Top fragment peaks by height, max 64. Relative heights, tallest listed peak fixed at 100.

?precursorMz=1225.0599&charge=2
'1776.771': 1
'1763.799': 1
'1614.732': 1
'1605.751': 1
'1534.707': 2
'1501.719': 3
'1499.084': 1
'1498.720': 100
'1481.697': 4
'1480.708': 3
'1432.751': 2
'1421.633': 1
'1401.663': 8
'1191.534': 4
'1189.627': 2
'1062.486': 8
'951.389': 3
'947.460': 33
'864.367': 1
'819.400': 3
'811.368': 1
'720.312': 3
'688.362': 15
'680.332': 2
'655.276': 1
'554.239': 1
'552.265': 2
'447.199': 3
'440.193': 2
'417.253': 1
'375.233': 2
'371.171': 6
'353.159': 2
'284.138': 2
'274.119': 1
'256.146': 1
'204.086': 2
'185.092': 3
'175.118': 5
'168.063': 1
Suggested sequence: SPWSNTYDPPLEDGAMPSESLR
Confidence in the match: 0.90
Mods: none
Chemical formula: C106H157N27O38S
Calculated mass: 2448.0904 Da
Precursor mass error: +6.1 ppm
Interpreted peaks:
* 175.12 = y1
* 185.09 = b2
* 256.15 = int. PW-28
* 274.12 = int. WS
* 284.14 = int. PW
* 353.16 = b3-18
* 371.17 = b3
* 375.23 = y3
* 440.19 = b4-18
* 552.27 = int. PPLED
* 554.24 = b5-18
* 655.28 = b6-18
* 688.36 = y6
* 819.40 = y7
* 947.46 = y9
* 951.39 = b8
* 1062.49 = y10
* 1191.53 = y11
* 1401.66 = y13
* 1480.71 = y14-18
* 1481.70 = y14-17
* 1498.72 = y14

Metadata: In terms of species, the sample is from Schistosoma mansoni. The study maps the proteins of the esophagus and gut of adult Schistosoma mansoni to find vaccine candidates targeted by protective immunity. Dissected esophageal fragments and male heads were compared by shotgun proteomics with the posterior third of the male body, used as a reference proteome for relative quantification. Sample conditions: material: male head; time: adult, 45 days after mouse infection; sex: male. Cleavage enzyme: trypsin.